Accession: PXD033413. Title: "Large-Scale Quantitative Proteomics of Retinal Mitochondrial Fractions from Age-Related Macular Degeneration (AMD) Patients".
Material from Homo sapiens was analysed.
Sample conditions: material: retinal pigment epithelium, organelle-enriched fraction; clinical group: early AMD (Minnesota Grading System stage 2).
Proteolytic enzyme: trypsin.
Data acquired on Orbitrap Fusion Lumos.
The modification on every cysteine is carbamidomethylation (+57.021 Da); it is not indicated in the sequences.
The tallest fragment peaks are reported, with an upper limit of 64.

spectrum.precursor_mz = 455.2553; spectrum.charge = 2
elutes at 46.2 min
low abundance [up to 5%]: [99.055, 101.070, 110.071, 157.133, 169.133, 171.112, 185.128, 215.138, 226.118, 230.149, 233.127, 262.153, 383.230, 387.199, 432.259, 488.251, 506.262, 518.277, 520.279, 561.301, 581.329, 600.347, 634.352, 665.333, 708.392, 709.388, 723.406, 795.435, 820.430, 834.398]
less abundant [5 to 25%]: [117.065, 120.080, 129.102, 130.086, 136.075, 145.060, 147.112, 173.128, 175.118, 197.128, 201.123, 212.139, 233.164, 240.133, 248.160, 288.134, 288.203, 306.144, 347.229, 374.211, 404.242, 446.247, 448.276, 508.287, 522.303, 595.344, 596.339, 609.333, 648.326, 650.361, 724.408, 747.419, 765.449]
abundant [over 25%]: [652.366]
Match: GSLGFTVTK
P(correct): 99%
Next best: none
Theoretical neutral mass: 908.4967 Da
Error: -0.8 ppm
Matched intensity: 60%
Cleavages seen: 7 of 8
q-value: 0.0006
Peak annotations: 147.11 y1, 248.16 y2, 347.23 y3, 448.28 y4, 595.34 y5, 652.37 y6, 765.45 y7, 383.23 y7^2, 145.06 b2, 129.10 y1-18, 130.09 y1-17, 634.35 y6-18, 240.13 b3-18, 117.07 a2, 230.15 a3, 446.25 p-18^2, 171.11 internal LG, 173.13 internal SL-28, 201.12 internal SL, 288.13 internal GFT-18, 306.14 internal GFT, 120.08 F immonium